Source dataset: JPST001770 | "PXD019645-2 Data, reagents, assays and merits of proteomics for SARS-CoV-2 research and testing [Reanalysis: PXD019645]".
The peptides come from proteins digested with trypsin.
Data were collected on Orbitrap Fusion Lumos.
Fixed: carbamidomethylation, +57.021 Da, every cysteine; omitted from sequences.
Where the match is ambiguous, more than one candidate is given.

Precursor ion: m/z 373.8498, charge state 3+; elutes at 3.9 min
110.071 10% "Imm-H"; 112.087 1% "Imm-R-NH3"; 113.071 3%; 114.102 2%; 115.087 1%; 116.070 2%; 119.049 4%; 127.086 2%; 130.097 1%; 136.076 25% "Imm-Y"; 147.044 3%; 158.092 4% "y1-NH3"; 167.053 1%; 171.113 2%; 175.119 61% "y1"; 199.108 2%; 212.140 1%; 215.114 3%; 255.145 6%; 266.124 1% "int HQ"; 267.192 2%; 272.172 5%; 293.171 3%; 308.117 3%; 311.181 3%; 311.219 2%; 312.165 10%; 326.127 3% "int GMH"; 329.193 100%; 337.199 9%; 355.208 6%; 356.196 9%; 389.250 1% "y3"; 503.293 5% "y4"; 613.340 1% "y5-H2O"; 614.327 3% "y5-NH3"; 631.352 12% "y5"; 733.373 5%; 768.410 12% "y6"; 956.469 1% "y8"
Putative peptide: YGMHQNTLR, 99%
Molecular formula: C47H74N16O14S
Calculated monoisotopic mass: 1118.5291 Da
Mass error: -1.4 ppm
Explained intensity: 43%
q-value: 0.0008
Observed mass: 1118.528 Da
Stretches of unproven order: G2-M3, T7-L8